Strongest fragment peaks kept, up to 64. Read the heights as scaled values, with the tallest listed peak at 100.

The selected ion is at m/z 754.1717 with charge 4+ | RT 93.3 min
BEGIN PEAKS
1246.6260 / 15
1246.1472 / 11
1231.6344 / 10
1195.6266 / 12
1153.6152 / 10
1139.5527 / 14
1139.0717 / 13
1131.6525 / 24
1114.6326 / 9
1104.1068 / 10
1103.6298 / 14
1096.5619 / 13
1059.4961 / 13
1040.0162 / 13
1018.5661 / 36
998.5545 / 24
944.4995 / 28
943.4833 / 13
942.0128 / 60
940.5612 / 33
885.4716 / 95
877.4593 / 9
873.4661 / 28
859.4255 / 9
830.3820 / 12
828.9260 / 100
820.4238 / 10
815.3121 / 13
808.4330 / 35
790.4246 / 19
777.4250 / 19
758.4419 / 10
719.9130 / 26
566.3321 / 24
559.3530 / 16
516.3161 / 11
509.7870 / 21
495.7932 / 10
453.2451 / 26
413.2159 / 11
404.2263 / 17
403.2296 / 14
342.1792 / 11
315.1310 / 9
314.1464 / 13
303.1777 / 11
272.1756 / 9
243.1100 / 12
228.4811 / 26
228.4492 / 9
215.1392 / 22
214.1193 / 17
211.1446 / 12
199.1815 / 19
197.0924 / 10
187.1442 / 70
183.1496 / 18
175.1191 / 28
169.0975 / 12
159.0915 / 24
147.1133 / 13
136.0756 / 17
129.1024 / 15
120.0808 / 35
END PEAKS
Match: TQLQHSLPLLLICDNLRDPGNLGTILR
Reliability: 0.85
Runners-up: something else (0.15)
Mods: none; Molecular formula: C132H225N39O39S; Monoisotopic mass: 3012.6543 Da; Precursor mass error: +1.1 ppm; Explained intensity: 57%; Backbone bonds with an ion: 11 of 26; From protein: rRNA methyltransferase 3, mitochondrial (MRM3, Q9HC36); Protein positions: 202-228; Protein's organism: Homo sapiens; Observed mass: 3012.658 Da
Peak labels: y1 = 175.1191; internal LP-CO = 183.1496; internal TI-CO = 187.1442; internal LP = 211.1446; internal TI = 215.1392; internal GNLG = 342.1792; b8 2+ = 453.2451; b9 2+ = 509.7870; y5 = 559.3530; b10 2+ = 566.3321; y13 2+ = 719.9130; y14 2+ = 777.4250; b7-H2O = 790.4246; b7 = 808.4330; y15-NH3 2+ = 820.4238; y15 2+ = 828.9260; y16 2+ = 885.4716; y9 = 940.5612; y17 2+ = 942.0128; y18 2+ = 998.5545; b9 = 1018.5661; y20 2+ = 1103.6298; b10-NH3 = 1114.6326; b10 = 1131.6525

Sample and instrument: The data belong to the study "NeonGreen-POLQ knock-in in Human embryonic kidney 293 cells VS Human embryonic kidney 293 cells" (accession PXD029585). The origin of the sample is Homo sapiens. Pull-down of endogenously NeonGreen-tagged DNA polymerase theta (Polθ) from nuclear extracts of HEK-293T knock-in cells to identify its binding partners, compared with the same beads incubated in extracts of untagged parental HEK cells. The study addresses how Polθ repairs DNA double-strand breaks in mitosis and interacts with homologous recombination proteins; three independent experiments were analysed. The sample: strain: HEK-293T; material: nuclear extract; extract: mNeonGreen-Trap immunoprecipitation. The digest was prepared with trypsin. For these measurements the instrument was Orbitrap Exploris 480 and fragmentation was done by HCD.